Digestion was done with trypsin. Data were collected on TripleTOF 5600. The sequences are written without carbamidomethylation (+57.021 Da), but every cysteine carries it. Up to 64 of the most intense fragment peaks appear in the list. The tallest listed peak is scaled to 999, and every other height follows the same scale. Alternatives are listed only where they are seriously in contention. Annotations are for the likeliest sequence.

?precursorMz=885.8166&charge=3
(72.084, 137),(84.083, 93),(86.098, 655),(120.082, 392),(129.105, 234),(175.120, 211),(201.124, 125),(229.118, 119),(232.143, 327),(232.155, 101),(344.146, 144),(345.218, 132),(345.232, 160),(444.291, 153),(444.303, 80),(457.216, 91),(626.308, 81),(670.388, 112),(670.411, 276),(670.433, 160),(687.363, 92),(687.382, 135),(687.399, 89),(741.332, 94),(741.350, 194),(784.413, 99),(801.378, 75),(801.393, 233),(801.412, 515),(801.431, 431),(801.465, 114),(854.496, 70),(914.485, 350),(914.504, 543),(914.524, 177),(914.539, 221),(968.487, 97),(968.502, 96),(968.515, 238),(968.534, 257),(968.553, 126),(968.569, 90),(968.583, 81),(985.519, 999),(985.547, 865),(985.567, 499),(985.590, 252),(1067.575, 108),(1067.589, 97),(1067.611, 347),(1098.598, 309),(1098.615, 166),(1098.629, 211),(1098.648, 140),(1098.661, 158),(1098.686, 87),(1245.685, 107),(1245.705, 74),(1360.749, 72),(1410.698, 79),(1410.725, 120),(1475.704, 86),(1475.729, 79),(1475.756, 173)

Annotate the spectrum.
* 86.098 = imm. L/I
* 120.082 = imm. F
* 175.120 = y1
* 201.124 = b2
* 229.118 = LD internal
* 232.143 = y2
* 344.146 = LDD internal
* 345.218 = y3
* 444.291 = y4
* 670.411 = b6
* 687.382 = y6
* 801.412 = y7
* 854.496 = b8
* 914.504 = y8
* 968.515 = y9-NH3
* 968.534 = b10
* 985.547 = y9
* 1067.611 = b11
* 1098.629 = y10
* 1245.685 = y11
* 1360.749 = y12
* 1410.725 = b14
* 1475.756 = y13

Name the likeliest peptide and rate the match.
LSLKLDPSGGVLDDFIALNNEVLGR - 0.99

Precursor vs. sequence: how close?
From the calculated m/z, 885.8166, an error of 0.0 ppm follows.

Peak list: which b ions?
b2, b6, b8, b10, b11 and b14.

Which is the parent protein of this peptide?
Methionine synthase vitamin-B12 independent (SGL43_01722, A0ABM9GU51), residues 183 to 207 (other genes whose proteins hold it: 1).